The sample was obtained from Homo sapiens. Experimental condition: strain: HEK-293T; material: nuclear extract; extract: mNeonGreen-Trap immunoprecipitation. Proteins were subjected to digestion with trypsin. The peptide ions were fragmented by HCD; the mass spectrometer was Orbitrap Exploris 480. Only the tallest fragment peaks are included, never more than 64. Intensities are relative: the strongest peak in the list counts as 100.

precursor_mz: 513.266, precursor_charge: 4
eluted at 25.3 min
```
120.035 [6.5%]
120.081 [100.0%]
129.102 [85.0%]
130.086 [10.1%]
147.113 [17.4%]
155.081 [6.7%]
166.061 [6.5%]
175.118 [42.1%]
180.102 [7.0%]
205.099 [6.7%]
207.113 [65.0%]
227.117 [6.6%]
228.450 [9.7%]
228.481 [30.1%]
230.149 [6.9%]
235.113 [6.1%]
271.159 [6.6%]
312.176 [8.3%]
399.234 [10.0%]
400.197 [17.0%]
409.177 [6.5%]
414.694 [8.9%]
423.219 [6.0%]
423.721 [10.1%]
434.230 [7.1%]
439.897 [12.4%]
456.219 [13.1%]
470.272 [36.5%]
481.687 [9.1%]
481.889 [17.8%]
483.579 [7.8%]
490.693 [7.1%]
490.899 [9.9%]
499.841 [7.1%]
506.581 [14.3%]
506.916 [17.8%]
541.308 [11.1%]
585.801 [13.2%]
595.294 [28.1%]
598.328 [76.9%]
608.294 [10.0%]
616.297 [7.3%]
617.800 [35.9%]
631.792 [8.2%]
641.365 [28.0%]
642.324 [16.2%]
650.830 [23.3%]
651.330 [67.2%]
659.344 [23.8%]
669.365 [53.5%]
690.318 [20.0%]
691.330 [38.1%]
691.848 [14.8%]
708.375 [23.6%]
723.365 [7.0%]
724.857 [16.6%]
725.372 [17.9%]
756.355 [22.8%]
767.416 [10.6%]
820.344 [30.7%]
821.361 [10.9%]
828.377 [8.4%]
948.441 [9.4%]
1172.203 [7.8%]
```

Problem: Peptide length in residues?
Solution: A total of 19 residues.

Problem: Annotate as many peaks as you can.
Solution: 147.113 (y1 +K), 820.344 (y7), 948.441 (y8 +K), 617.800 (y11^2+ +GTK), 691.330 (y12^2+ +F), 399.234 (b3 +REL), 470.272 (b4 +A), 541.308 (b5 +A), 271.159 (b5^2+), 598.328 (b6 +G), 669.365 (b7 +A), 129.102 (y1-18), 130.086 (y1-17), 230.149 (y2-64), 659.344 (y12-64^2+), 641.365 (a7), 120.081 (immonium F)

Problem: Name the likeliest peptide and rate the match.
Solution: RELAAGAFGTKKPNADEM(+15.99)K, 0.99

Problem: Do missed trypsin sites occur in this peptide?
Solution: 2 missed, following R1 and K11.

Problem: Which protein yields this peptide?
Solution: Helicase-like transcription factor (HLTF, Q14527), residues 978 to 996.